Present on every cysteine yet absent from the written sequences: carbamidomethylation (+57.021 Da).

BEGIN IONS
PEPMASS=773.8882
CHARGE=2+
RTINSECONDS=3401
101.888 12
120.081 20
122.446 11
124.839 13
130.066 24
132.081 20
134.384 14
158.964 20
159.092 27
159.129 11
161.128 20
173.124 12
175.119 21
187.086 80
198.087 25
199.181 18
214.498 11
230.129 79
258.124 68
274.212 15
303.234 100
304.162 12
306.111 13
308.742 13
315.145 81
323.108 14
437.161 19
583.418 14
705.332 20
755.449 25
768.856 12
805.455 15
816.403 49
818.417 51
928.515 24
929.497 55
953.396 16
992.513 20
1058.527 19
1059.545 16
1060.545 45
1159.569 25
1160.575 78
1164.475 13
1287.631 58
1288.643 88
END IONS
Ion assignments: 175.12 = y1; 304.16 = y2; 705.33 = y5; 818.42 = y6; 1060.55 = y8; 258.12 = b2; 315.15 = b3; 230.13 = a2; 159.09 = imm(W)
Rank 1: AWGATEIIQLCER (prob. 0.99)
PTMs: only the fixed ones
Elemental formula: C67H107N19O21S
Theoretical neutral mass: 1545.7610 Da
Intensity explained: 29%
Backbone bonds with an ion: 7 of 12
Protein: Photosystem II assembly factor Ycf39 (ycf39, P74429)
Stretches of unproven order: A1-W2, A4-T5, E6-I7, Q9-C11

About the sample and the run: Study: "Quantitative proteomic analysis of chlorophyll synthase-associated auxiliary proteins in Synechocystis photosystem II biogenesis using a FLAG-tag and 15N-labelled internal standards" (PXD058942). Sampled organism(s): Synechocystis sp. PCC 6803. Recorded for this sample: strain: FLAG-ChlG/ΔchlG/ΔhliC; genotype: FLAG-tagged ChlG, chlG deletion, hliC knockout; material: thylakoid membranes; treatment: high light (300 µmol photons m-2 s-1); time: 2 h high light; medium: BG11; extract: anti-FLAG pulldown of FLAG-ChlG complexes. The protease here was trypsin. The data come from Q Exactive HF.